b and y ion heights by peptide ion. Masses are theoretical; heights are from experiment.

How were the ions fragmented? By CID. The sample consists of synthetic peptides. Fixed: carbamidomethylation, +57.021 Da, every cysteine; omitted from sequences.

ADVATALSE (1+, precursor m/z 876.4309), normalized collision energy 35
642.3457: 999 <b(7)+>
729.3777: 659 <b(8)+>
529.2617: 260 <b(6)+>
520.2613: 90 <y(5)+>
591.2985: 60 <y(6)+>
458.2245: 50 <b(5)+>
690.3668: 40 <y(7)+>
419.2137: 30 <y(4)+>
357.1768: 20 <b(4)+>
286.1397: 10 <b(3)+>